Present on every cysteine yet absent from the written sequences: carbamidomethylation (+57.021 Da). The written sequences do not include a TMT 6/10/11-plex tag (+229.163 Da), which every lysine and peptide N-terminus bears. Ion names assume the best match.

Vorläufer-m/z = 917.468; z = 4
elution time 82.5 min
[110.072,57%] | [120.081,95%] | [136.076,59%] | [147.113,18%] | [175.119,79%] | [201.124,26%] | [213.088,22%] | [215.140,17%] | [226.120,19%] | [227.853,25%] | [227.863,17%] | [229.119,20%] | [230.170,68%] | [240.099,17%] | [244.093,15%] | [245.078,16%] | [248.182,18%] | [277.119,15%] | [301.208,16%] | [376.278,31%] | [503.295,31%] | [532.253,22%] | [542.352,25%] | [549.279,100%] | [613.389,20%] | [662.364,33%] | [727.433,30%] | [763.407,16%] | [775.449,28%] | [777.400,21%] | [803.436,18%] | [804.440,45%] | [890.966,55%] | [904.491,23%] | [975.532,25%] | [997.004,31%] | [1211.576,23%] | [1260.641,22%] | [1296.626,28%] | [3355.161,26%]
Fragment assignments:
y1+: 175.119
y4+: 549.279
y5+: 662.364
y6+: 775.449
y7+: 904.491
y8+: 975.532
b1+: 301.208
b4+: 542.352
b5+: 613.389
b6+: 727.433
b11+: 1260.641
b14++: 777.400
b16++: 890.966
b18++: 997.004
y4-NH3+: 532.253
int DL-CO: 201.124
int PD: 213.088
int LT: 215.140
int DL: 229.119
int DE: 245.078
int FE: 277.119
H immonium: 110.072
F immonium: 120.081
Y immonium: 136.076
intact tag: 230.170
Assignment: AAGLANFEEGAVGHINPDLTLDEQAELLPYNR (confidence 90%)
Modifications: only the fixed ones; Chemical formula: C159[13C]4H253N42[15N]O53; Explained intensity: 73%; Precursor neutral mass: 3665.843 Da

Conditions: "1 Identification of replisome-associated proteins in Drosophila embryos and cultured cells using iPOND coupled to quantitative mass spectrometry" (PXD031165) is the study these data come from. Organism: Drosophila melanogaster. Conditions of this sample: extract: iPOND streptavidin pull-down of EdU-labelled nascent chromatin; multiplexed conditions: EdU pulse and thymidine chase replicates. Peptides were generated by digestion with trypsin. MS2 fragmentation method: HCD.